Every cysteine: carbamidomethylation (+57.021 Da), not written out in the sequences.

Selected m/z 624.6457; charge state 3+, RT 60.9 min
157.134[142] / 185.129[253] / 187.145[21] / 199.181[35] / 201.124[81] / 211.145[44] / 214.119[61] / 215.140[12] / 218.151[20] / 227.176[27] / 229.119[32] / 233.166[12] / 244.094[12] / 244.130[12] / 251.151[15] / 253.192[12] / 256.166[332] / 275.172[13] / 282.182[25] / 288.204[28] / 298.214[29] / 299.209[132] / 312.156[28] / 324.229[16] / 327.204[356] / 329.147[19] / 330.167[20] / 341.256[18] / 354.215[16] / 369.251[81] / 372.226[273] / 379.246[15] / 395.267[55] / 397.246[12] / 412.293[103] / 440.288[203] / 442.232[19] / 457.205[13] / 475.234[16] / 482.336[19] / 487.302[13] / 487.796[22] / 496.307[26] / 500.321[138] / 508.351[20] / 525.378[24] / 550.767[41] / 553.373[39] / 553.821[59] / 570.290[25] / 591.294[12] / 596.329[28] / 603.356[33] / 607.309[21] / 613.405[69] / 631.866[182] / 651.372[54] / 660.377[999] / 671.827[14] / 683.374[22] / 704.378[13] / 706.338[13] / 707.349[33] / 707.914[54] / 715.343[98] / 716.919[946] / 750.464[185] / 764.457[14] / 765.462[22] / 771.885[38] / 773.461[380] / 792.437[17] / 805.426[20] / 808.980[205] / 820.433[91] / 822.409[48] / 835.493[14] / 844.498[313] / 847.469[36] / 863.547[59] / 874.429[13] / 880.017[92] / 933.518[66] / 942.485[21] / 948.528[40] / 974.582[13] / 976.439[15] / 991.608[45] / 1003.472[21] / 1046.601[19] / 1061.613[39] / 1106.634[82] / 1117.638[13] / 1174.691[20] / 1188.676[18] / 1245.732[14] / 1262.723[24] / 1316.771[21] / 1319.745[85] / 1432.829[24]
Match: DLTLSEGDVHTLGCGVAK (0.90)
Theoretical neutral mass: 1870.9095 Da
Share of listed intensity explained: 8%
Bonds covered: 10 of 17
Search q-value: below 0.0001
Stretches of unproven order: D1-L2, G7-V9, G13-V16, A17-K18
Annotated peaks:
218.151 → y2
591.294 → y6
704.378 → y7
805.426 → y8
942.485 → y9
607.309 → y12++
671.827 → y13++
715.343 → y14++
771.885 → y15++
822.409 → y16++
229.119 → b2
330.167 → b3
299.209 → y3-H2O
706.338 → y14-H2O++
312.156 → b3-H2O
201.124 → a2
Likely interfering peptide: LAAAILGGVDQIHIKPGAK/3 at m/z 624.71, with b2 185.129, b3 256.166, y3 275.172, b4 327.204, y4 372.226, b5 440.288, y5 500.321, b6 553.373, y6 613.405, y7 750.464, y8 863.547, y9 991.608, y10 1106.634, y12 1262.723, y13 1319.745, y14 1432.829

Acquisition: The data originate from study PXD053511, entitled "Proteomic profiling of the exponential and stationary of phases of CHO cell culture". Sample species: Cricetulus griseus. The sample: strain: CHO-K1GS (non-antibody producing); material: cell pellet; medium: CD FortiCHO with 4 mM L-glutamine; treatment: cycloheximide before harvest; dose: 100 µg/ml for 5 min; time: 96 h (exponential phase). Protein digestion was performed with trypsin. Run on Orbitrap Eclipse, fragmented with HCD.